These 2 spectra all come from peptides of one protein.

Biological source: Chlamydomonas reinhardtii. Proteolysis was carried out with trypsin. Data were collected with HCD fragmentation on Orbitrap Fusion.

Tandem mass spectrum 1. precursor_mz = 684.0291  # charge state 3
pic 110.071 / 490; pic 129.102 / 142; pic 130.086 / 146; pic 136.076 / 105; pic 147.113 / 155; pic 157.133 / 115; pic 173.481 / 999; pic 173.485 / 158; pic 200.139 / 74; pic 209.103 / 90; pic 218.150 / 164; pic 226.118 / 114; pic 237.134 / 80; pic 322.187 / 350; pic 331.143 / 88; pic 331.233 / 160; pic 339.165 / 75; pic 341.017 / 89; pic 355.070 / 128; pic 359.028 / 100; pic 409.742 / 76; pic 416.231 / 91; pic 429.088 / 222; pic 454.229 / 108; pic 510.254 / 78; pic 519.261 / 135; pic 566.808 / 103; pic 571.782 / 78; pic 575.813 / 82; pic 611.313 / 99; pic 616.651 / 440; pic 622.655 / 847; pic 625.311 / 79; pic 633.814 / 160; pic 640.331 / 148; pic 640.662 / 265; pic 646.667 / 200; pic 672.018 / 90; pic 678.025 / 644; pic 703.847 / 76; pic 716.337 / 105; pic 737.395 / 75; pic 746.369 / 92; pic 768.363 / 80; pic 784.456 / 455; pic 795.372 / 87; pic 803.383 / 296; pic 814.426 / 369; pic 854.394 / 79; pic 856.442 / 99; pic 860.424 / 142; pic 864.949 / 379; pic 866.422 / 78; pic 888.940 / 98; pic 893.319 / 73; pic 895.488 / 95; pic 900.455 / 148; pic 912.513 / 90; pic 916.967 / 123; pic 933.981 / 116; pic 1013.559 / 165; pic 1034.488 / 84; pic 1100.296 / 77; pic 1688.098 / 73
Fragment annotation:
- y1 +K, 147.113
- y2 +A, 218.150
- y3 +L, 331.233
- y7, 784.456
- y8 +Q, 912.513
- y9 +T, 1013.559
- y10 2+ +H, 575.813
- y14 2+, 814.426
- y15 2+ +T, 864.949
- y16 3+ +H, 622.655
- b3 +LAH, 322.187
- b7, 737.395
- b8 +Y, 900.455
- b9 2+ +H, 519.261
- b11 2+ +TQ, 633.814
- b13 2+ +PQ, 746.369
- b15 2+ +VE, 860.424
- b16 2+ +L, 916.967
- y1-H2O, 129.102
- y1-NH3, 130.086
- y2-H2O, 200.139
- y8-NH3, 895.488
- y10-H2O 2+, 566.808
- y15-NH3 2+, 856.442
- b9-H2O 2+, 510.254
- a2, 157.133
- prec-H2O 3+, 678.025
- int AH, 209.103
- int QP, 226.118
- int PQVE, 454.229
- Imm-H, 110.071
- Imm-Y, 136.076
Interpretation: LAHTSNLYHTQPQVELAK
Match probability: 99%

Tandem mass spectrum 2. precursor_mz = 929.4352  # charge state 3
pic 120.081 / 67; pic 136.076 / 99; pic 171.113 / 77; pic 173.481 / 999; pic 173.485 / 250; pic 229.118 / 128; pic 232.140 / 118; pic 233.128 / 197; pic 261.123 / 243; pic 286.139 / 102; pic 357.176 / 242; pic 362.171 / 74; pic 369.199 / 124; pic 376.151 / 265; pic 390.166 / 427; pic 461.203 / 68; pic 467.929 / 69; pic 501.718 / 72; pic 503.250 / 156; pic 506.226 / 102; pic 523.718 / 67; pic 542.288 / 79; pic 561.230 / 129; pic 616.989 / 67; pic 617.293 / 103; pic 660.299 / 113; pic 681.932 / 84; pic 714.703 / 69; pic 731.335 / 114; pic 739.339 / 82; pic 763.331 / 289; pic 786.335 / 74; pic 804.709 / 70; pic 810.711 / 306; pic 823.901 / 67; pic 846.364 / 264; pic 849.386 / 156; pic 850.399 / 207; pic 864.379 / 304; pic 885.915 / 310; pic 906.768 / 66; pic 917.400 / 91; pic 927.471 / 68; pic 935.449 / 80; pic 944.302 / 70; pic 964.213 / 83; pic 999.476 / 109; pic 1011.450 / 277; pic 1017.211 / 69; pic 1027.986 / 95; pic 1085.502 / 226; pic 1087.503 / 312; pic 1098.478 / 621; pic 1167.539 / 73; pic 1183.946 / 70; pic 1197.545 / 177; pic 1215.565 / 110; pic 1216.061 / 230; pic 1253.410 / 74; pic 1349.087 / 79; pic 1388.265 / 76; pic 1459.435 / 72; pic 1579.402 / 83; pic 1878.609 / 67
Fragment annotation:
- y2 +GR, 232.140
- y3 +H, 369.199
- y6 +SC(+57.02)F, 763.331
- y7 +T, 864.379
- y8 +F, 1011.450
- y8 2+, 506.226
- y9 +S, 1098.478
- y10 +V, 1197.545
- y14 2+, 850.399
- y15 2+ +A, 885.915
- y16 2+ +V, 935.449
- y18 2+ +GA, 999.476
- y19 2+ +G, 1027.986
- y20 2+ +D, 1085.502
- y22 2+ +PY, 1215.565
- b4, 357.176
- b6 +PY, 617.293
- b9 +DGG, 846.364
- b10 +A, 917.400
- b12 +VA, 1087.503
- int GI, 171.113
- int ID, 229.118
- int PY-CO, 233.128
- int PY, 261.123
- int GID, 286.139
- int DPY, 376.151
- int PYE, 390.166
- int APYE, 461.203
- int PYEL, 503.250
- int PYDGGA, 561.230
- Imm-F, 120.081
- Imm-Y, 136.076
- y22 2+ M+1, 1216.061
Interpretation: AGIDPYDGGAVAPYELVSFTSC(+57.02)FHGR
Match probability: 99%

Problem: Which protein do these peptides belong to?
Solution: acetylornithine transaminase (ARG9, A8J933).

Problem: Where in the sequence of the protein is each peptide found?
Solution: LAHTSNLYHTQPQVELAK (122-139), AGIDPYDGGAVAPYELVSFTSCFHGR (175-200).

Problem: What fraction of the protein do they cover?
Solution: Sequence coverage is 10% (44 of 460 residues).